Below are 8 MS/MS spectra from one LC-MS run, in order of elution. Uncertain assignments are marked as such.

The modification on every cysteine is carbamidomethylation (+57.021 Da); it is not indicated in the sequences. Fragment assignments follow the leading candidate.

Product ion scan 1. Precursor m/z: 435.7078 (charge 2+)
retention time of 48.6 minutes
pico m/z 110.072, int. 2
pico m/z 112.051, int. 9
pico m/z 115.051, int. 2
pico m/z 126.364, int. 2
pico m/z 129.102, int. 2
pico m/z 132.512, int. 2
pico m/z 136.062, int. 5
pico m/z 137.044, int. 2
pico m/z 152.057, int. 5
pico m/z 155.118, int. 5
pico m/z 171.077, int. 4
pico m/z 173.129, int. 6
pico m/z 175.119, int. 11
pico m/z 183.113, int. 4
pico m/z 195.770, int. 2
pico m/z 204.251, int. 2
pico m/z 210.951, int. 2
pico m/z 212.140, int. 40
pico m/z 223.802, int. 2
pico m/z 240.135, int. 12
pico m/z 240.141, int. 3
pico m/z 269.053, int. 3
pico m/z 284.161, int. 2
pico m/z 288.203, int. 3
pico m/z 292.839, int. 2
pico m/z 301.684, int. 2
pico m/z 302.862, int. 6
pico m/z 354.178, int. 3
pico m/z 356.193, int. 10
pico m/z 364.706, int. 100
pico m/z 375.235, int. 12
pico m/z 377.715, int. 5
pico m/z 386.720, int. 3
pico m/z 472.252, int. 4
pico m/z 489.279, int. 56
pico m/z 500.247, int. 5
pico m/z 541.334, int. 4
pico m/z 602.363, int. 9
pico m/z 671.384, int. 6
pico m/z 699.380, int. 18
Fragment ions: 171.077 = b2-H3PO4 | 175.119 = y1 | 269.053 = b2 | 284.161 = b3-H3PO4 | 288.203 = y2 | 301.684 = y5²⁺ | 375.235 = y3 | 386.720 = prec-H3PO4²⁺ | 472.252 = y4-NH3 | 489.279 = y4 | 602.363 = y5 | 671.384 = y6-H3PO4
Suggested sequence: TS(ph)INSLR
Match probability: 0.80
Other possibilities: T(ph)SINSLR, 0.15
The fragments leave the site open.
Organism: Homo sapiens

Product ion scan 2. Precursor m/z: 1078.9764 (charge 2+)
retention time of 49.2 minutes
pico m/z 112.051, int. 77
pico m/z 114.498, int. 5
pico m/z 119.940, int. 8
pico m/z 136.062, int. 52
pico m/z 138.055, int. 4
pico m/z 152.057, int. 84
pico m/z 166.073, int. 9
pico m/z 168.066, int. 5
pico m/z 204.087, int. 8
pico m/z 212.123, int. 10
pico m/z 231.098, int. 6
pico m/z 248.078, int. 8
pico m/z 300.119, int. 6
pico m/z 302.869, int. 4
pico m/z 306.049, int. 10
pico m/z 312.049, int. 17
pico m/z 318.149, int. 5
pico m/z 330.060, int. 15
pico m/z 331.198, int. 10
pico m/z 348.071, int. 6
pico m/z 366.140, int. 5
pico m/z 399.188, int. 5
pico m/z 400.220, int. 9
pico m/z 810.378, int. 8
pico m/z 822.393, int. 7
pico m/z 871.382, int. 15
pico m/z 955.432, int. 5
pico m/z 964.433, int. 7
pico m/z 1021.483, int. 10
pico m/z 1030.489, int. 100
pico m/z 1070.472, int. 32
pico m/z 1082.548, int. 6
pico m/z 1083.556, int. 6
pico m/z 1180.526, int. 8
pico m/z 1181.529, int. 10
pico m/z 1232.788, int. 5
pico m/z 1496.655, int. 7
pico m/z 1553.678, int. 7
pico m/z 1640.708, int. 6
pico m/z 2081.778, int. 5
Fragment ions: 231.098 = b2 | 300.119 = b3-H2O | 331.198 = y3 | 399.188 = b4-H2O | 400.220 = y4-H3PO4 | 810.378 = y7 | 955.432 = y19-NH3²⁺ | 1070.472 = prec-NH3²⁺ | 1082.548 = y11-H3PO4 | 1083.556 = y11-H3PO4 iso1 | 1180.526 = y11 | 1181.529 = y11 iso1
Suggested sequence: TESVTSGPMSPEGSPSKS(ph)PSK
Match probability: 0.85
Other possibilities: nothing close
Monoisotopic mass: 2155.9344 Da
Organism: Homo sapiens

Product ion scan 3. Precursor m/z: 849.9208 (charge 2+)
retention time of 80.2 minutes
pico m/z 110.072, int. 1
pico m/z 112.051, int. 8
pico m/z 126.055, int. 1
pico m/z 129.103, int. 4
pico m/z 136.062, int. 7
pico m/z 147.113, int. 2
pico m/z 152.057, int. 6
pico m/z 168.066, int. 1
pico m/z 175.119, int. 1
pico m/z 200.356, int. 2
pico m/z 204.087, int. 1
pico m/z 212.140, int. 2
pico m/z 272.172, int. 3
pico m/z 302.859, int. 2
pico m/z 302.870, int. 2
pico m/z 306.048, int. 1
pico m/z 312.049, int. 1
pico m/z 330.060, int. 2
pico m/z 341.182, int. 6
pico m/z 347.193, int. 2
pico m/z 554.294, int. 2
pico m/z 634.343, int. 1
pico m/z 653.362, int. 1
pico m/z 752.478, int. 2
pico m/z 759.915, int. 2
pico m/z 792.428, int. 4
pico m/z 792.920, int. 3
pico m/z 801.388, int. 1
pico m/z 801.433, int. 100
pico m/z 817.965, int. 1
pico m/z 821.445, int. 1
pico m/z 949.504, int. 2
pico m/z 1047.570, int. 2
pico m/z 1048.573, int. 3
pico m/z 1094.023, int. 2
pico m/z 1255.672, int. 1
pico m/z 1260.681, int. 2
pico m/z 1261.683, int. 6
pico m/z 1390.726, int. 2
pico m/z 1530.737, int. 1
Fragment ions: 129.103 = y1-H2O | 147.113 = y1 | 212.140 = b2-H3PO4 | 341.182 = b3-H3PO4 | 347.193 = y3 | 554.294 = b5-H3PO4 | 634.343 = y6 | 653.362 = b6-H3PO4 | 1047.570 = y10 | 1260.681 = y12
Suggested sequence: T(ph)KENVVQSVTSVAEK
Match probability: 0.90
Other possibilities: nothing close
Monoisotopic mass: 1697.8237 Da
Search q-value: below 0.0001
Organism: Homo sapiens

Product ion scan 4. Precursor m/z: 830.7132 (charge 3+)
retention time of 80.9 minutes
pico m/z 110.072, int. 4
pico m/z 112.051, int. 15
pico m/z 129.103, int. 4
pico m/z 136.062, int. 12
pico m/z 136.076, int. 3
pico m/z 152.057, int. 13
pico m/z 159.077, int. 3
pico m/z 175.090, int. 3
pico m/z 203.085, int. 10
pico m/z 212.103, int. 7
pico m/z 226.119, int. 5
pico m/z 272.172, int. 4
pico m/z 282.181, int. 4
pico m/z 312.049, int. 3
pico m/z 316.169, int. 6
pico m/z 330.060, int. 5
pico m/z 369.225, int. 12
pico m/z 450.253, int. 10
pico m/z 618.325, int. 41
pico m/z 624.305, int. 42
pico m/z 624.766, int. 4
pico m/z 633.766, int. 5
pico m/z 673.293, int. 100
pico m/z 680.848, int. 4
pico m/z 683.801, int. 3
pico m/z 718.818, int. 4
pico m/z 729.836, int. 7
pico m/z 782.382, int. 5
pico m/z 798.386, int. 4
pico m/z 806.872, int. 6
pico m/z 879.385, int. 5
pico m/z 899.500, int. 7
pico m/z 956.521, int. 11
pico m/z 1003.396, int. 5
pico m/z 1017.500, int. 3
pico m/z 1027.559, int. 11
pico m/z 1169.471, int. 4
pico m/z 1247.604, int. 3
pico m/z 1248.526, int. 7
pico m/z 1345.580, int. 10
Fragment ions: 129.103 = y1-H2O | 136.076 = Y immonium | 159.077 = b2 | 212.103 = b3-H2O | 226.119 = internal-AGP | 282.181 = internal-PAL | 450.253 = y8²⁺ | 618.325 = y5 | 633.766 = b12-H3PO4²⁺ | 718.818 = b14-H3PO4²⁺ | 899.500 = y8 | 956.521 = y9 | 1003.396 = b9 | 1017.500 = y19-H3PO4²⁺ | 1027.559 = y10 | 1169.471 = b11-H3PO4
Suggested sequence: GTAEDEERDPS(ph)PVAGPALPPNYK
Match probability: 0.90
Other possibilities: nothing close
Monoisotopic mass: 2489.1112 Da
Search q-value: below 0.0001
Organism: Homo sapiens

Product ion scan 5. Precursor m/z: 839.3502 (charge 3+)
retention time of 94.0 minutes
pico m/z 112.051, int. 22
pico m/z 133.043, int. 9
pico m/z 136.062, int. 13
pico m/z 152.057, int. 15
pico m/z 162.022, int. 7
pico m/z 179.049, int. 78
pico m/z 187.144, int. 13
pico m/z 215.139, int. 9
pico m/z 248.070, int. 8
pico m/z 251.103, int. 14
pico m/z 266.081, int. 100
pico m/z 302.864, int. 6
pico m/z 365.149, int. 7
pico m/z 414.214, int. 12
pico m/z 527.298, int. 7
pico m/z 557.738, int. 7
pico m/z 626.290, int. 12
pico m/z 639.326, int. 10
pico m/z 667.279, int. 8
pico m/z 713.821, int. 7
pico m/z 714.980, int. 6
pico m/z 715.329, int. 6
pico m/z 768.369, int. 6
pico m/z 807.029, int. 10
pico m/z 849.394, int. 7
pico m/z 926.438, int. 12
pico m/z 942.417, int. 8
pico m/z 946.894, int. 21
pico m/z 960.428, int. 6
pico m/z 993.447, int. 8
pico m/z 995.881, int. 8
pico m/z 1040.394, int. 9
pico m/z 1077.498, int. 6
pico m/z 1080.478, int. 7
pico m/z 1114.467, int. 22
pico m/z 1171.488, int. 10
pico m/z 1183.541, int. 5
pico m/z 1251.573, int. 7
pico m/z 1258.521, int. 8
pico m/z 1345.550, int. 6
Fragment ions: 133.043 = C(cam) immonium | 179.049 = y1 | 187.144 = a2 | 215.139 = b2 | 248.070 = y2-H2O | 266.081 = y2 | 365.149 = y3 | 557.738 = y10²⁺ | 715.329 = b7-H3PO4 | 1040.394 = b10-H2O | 1114.467 = y10 | 1171.488 = b11 | 1258.521 = b12 | 1345.550 = b13
Suggested sequence: TLS(ph)QSSESGTLSSGPPGHTMEVSC
Match probability: 0.30
Other possibilities: TLSQS(ph)SESGTLSSGPPGHTMEVSC, 0.25; TLSQSS(ph)ESGTLSSGPPGHTMEVSC, 0.20; TLSQSSES(ph)GTLSSGPPGHTMEVSC, 0.10
The fragments leave the site open.
Organism: Homo sapiens

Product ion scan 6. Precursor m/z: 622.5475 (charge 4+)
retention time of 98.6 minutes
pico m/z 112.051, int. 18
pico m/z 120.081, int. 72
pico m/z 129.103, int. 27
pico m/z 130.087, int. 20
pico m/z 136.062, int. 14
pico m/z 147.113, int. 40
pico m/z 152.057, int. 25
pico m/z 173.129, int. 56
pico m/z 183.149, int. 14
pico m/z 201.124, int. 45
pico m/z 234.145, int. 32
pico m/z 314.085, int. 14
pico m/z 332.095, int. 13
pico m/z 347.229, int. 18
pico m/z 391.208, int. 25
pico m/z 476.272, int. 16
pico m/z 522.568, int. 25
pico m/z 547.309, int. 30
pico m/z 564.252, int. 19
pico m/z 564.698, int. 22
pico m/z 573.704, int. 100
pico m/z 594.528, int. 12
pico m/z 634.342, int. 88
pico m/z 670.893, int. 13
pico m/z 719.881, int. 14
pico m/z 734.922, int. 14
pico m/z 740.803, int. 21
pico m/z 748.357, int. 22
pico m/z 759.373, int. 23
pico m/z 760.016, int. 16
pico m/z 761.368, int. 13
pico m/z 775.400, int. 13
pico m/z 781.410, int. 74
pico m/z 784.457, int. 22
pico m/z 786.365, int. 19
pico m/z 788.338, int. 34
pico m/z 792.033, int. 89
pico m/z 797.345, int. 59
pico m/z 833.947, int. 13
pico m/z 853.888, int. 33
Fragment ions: 120.081 = F immonium | 129.103 = y1-H2O | 130.087 = y1-NH3 | 147.113 = y1 | 173.129 = internal-LS-CO | 183.149 = a2 | 201.124 = internal-LS | 234.145 = y2 | 347.229 = y3 | 391.208 = y7²⁺ | 476.272 = y4 | 547.309 = y5 | 634.342 = y6 | 748.357 = b14-H3PO4²⁺ | 781.410 = y7 | 788.338 = b14-H2O²⁺ | 792.033 = y21³⁺ | 797.345 = b14²⁺ | 853.888 = b15²⁺
Suggested sequence: LPSDTEKEDRS(ph)PSAIFSAELSK
Match probability: 0.55
Other possibilities: LPS(ph)DTEKEDRSPSAIFSAELSK, 0.20; LPSDT(ph)EKEDRSPSAIFSAELSK, 0.05; LPSDTEKEDRSPS(ph)AIFSAELSK, 0.05
The fragments leave the site open.
Organism: Homo sapiens

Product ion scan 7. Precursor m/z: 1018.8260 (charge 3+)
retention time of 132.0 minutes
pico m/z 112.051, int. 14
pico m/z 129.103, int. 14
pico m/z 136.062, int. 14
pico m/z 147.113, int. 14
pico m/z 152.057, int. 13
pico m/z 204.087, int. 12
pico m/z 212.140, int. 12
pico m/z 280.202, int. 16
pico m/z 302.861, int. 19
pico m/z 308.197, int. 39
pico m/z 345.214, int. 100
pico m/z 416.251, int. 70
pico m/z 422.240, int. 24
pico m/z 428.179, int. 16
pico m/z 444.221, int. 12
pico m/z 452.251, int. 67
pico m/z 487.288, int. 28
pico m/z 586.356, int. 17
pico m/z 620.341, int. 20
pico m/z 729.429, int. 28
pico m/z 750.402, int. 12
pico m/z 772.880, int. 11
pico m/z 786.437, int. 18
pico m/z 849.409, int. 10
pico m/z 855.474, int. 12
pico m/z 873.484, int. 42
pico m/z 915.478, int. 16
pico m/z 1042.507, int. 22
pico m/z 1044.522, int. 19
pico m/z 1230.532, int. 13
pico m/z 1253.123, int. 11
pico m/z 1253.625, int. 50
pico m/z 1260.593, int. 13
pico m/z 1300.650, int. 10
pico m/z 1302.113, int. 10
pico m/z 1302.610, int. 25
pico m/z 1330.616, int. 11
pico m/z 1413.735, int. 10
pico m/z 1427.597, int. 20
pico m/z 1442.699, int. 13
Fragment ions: 129.103 = y1-H2O | 147.113 = y1 | 308.197 = internal-PPL | 345.214 = y3 | 416.251 = y4 | 422.240 = internal-PAGPV | 428.179 = internal-PSQD | 452.251 = b5 | 487.288 = y5 | 586.356 = y6 | 620.341 = b7 | 786.437 = y8 | 855.474 = b10-H2O | 873.484 = b10 | 915.478 = y9 | 1042.507 = y20-H3PO4²⁺ | 1044.522 = y10 | 1253.123 = y25-H3PO4²⁺ | 1260.593 = y12 | 1300.650 = b14 | 1302.113 = y25²⁺ | 1302.610 = y25²⁺ iso1 | 1413.735 = b15 | 1427.597 = y13 | 1442.699 = y14-H3PO4
Suggested sequence: GSPPLPAGPVPSQDITLS(ph)SEEEAEVAAPTK
Match probability: 0.95
Other possibilities: nothing close
Monoisotopic mass: 3053.4482 Da
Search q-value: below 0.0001
Organism: Homo sapiens

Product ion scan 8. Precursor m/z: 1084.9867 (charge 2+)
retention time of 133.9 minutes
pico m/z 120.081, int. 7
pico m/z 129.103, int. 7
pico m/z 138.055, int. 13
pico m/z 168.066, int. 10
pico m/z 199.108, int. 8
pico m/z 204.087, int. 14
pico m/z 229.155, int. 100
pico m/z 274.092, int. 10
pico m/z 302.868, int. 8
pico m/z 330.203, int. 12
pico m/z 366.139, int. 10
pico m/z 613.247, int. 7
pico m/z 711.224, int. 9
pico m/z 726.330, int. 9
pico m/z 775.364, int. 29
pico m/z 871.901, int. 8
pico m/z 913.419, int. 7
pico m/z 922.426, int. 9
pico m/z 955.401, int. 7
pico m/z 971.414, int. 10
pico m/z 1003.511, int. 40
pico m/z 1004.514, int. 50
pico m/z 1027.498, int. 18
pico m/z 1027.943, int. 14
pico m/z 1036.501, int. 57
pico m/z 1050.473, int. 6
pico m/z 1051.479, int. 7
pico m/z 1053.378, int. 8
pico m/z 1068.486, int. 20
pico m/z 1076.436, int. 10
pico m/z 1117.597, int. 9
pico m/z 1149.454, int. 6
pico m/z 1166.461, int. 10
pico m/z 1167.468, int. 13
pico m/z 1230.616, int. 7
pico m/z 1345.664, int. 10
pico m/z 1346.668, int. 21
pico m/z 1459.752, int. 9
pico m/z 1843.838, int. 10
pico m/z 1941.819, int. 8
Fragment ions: 120.081 = F immonium | 199.108 = b2 | 229.155 = y2 | 330.203 = y3 | 613.247 = b6-H3PO4 | 711.224 = b6 | 726.330 = b7-H3PO4 | 955.401 = b10-H3PO4 | 1003.511 = y9 | 1004.514 = y9 iso1 | 1053.378 = b10 | 1068.486 = b11-H3PO4 | 1166.461 = b11 | 1167.468 = b11 iso1 | 1345.664 = y13
Suggested sequence: TPS(ph)SEELGGDIPGKEFDTPL
Match probability: 0.40
Other possibilities: TPSS(ph)EELGGDIPGKEFDTPL, 0.35; T(ph)PSSEELGGDIPGKEFDTPL, 0.15
The fragments leave the site open.
Organism: Homo sapiens

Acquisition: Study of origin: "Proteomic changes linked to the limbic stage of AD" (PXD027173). The sample was prepared from Homo sapiens. Postmortem brain regions affected in the limbic stage of Alzheimer's disease (Braak III-IV) were compared with control brains by global proteomics, acetylation stoichiometry and phosphoproteomics. The regions are total hippocampus, CA1, entorhinal cortex and perirhinal cortex. Only 7 runs are deposited here, all from Alzheimer's disease tissue, mostly phosphoproteome runs. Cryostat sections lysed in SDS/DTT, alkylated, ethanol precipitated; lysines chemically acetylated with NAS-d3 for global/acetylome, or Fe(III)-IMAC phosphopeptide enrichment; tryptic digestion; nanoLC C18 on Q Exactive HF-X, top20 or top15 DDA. The protein sample was treated with trypsin for digestion. Spectra were acquired by HCD fragmentation.